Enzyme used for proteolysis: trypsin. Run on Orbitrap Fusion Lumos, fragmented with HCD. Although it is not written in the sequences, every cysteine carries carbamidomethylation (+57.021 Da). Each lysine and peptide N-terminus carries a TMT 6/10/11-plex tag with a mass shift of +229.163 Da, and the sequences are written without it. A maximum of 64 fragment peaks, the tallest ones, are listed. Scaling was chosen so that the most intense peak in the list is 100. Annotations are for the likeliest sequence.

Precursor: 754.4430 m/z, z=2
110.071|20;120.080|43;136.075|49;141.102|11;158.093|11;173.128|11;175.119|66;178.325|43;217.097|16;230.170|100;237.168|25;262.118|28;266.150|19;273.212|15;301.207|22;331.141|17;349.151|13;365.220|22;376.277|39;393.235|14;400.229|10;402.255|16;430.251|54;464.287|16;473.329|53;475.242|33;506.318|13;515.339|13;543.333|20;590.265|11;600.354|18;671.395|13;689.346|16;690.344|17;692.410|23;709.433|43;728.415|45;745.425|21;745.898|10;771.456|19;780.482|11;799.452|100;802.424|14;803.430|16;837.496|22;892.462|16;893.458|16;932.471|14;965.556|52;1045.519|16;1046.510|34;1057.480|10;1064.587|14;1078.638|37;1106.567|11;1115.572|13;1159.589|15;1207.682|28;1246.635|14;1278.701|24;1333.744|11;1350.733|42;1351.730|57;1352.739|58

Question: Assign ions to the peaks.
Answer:
175.119  y_1 +R
709.433  y_7
780.482  y_8 +A
837.496  y_9 +G
965.556  y_11 +GA
1078.638  y_12 +L
1207.682  y_13 +E
301.207  b_1 +A
430.251  b_2 +E
543.333  b_3 +L
600.354  b_4 +G
671.395  b_5 +A
728.415  b_6 +G
799.452  b_7 +A
1064.587  b_10 +PPA
158.093  y_1-NH3
692.410  y_7-NH3
273.212  a_1
402.255  a_2
771.456  a_7
266.150  int APP
365.220  int PPAV
464.287  int PPAVV
230.170  tag ion

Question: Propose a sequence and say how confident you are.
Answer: AELGAGAPPAVVAR, 99%

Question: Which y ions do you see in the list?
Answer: y1, y7, y8, y9, y11, y12 and y13.

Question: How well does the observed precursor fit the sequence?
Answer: The mass error is -0.4 ppm, as the calculated m/z is 754.4433.

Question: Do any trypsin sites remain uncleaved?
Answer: None were missed.

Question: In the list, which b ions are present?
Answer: b1, b2, b3, b4, b5, b6, b7 and b10.